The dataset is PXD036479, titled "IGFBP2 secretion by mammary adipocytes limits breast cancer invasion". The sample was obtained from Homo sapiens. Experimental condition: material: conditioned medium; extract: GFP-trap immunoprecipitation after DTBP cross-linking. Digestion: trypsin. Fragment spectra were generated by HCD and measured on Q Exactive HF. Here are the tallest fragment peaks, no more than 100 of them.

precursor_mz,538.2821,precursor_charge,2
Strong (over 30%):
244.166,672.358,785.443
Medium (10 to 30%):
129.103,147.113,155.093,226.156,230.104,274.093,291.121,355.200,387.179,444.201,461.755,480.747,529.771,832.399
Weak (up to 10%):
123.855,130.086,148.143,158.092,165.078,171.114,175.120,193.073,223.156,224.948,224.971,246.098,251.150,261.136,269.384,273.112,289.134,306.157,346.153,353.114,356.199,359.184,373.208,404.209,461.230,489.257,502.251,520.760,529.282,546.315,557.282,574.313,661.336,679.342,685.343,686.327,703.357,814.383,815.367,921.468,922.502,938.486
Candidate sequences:
#1 H[+15.9949]HLGLEEPK, moderate, 70%
Precursor neutral mass: 1074.550 Da
Assignments:
y1	147.113
y2	244.166
y3	373.208
y4	502.251
y6	672.358
y7	785.443
y8	922.502
y8²⁺	461.755
b2	291.121
b3	404.209
b4	461.230
b5	574.313
b6	703.357
b7	832.399
y1-H2O	129.103
y1-NH3	130.086
y2-H2O	226.156
y3-H2O	355.200
b2-H2O	273.112
b6-H2O	685.343
b7-H2O	814.383
a5	546.315
p-H2O²⁺	529.282
p-NH3²⁺	529.771
int(LG)	171.114
int(HL-CO)	223.156
int(HL)	251.150